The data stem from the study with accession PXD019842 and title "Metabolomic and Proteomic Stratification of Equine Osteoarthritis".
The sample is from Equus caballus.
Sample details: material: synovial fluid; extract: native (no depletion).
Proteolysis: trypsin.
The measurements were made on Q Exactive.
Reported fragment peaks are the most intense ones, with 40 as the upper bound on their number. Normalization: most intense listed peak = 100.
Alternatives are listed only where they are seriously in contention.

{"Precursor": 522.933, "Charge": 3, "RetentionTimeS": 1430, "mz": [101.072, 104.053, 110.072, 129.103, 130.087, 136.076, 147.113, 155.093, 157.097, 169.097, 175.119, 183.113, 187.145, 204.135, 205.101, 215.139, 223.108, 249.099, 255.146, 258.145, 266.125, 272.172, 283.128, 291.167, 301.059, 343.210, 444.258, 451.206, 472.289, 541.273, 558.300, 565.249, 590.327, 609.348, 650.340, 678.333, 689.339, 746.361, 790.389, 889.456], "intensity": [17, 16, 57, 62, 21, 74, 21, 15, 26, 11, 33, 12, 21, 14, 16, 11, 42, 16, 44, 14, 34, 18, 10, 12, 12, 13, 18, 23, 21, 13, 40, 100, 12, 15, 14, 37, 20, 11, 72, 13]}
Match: HQGQNLVTMNTAPR
Estimated confidence: very high
Chemical formula: C64H107N23O21S; Calculated mass: 1565.7733 Da; Cleavages seen: 11 of 13; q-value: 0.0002; Species: Equus caballus; Order taken from the database: H1-Q2, G3-Q4
Explained peaks:
101.072	imm Q
104.053	imm M
110.072	imm H
169.097	int AP
175.119	y1
249.099	b2-NH3
255.146	y2-NH3
266.125	b2
272.172	y2
283.128	b5^2+
343.210	y3
444.258	y4
451.206	b4
541.273	y5-NH3
558.300	y5
565.249	b5
650.340	a6
678.333	b6
689.339	y6
790.389	y7
889.456	y8